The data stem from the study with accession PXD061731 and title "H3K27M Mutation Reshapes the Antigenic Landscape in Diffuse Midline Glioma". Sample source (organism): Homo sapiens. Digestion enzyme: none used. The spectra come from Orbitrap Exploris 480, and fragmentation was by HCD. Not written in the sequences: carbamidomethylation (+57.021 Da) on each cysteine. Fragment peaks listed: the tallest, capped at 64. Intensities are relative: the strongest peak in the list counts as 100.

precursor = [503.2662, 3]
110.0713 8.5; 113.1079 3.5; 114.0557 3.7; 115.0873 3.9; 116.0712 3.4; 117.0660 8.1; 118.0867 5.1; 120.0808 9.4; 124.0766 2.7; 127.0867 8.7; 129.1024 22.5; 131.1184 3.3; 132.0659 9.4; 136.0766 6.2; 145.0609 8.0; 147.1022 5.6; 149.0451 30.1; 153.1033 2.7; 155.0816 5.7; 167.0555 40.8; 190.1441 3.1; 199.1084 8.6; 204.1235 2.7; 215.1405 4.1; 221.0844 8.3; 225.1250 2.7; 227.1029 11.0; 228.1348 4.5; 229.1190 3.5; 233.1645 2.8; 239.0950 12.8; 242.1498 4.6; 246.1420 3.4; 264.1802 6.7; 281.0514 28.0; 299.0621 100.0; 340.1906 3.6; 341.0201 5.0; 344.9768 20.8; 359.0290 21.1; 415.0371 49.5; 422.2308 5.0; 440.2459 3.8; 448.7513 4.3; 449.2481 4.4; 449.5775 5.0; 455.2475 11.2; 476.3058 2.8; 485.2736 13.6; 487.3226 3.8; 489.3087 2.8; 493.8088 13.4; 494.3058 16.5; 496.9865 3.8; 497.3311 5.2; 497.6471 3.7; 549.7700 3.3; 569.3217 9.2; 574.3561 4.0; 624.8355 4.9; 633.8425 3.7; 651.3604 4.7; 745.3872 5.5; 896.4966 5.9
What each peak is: {"y1 +V": 118.09, "y2 +Q": 246.14, "y4 +KL": 487.32, "y5 +S": 574.36, "y9": 896.50, "y9^2": 448.75, "y11^2 +LQ": 569.32, "y12^2 +E": 633.84, "y13^3 +P": 455.25, "b2 +SG": 145.06, "y2-H2O": 228.13, "y2-NH3": 229.12, "y12-H2O^2": 624.84, "a2": 117.07, "Imm-H": 110.07}
Top candidate: SGPELQGAGHSKLQV, probability 90%
PTMs: none; Molecular formula: C64H106N20O22; Calculated monoisotopic mass: 1506.7791 Da; Mass error: -1.5 ppm; Intensity explained: 14%; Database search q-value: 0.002; Protein: Neuroblast differentiation-associated protein AHNAK (AHNAK, Q09666); Protein positions: 232-246